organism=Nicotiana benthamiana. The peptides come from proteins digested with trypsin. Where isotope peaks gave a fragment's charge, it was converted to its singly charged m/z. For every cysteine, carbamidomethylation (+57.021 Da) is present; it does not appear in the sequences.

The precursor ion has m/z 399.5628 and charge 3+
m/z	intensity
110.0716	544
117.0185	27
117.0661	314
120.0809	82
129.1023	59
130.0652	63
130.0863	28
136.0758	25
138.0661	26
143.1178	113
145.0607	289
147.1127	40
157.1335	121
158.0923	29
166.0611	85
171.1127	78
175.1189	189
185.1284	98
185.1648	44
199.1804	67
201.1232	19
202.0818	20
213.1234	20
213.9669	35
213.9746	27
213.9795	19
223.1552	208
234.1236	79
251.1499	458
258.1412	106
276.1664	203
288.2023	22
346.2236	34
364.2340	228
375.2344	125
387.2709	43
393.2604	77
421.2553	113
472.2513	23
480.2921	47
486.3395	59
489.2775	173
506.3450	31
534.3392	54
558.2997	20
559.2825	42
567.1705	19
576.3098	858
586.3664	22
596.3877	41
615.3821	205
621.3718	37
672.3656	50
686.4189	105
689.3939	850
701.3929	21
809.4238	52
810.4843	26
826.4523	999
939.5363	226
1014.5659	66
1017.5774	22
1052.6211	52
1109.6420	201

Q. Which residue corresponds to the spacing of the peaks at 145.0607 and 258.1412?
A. Taking the difference yields 113.0805, in agreement with leucine or isoleucine (L/I), residue mass 113.0841.

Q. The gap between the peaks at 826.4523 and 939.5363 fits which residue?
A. That is a gap of 113.0840, so it matches leucine or isoleucine (L/I) (residue mass 113.0841).

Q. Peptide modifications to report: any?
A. No modifications to list.

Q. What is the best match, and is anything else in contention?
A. SGLLHISNVTR (prob. 99%)

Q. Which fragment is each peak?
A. 826.4523: y7; 576.3098: y5; 689.3939: y6; 110.0716: imm(H); 251.1499: internal LH; 117.0661: a2; 145.0607: b2; 364.2340: internal LLH; 939.5363: y8; 223.1552: internal LH-28; 276.1664: y2; 1109.6420: y10; 175.1189: y1; 489.2775: y4; 375.2344: y3; 143.1178: internal GL-28; 421.2553: internal GLLH; 258.1412: b3; 171.1127: internal GL; 809.4238: y7-17; 1052.6211: y9; 672.3656: y6-17; 559.2825: y5-17; 621.3718: b6; 158.0923: y1-17; 472.2513: y4-17; 202.0818: internal SN; 558.2997: y5-18; 201.1232: internal IS

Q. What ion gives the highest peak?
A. m/z 826.4523 is identified as y7, representing the last 7 residues (HISNVTR), charge 1+.

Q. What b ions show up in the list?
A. b2, b3 and b6.

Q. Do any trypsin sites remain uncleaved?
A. Missed sites: 0.

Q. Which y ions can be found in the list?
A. y1, y2, y3, y4, y5, y6, y7, y8, y9 and y10.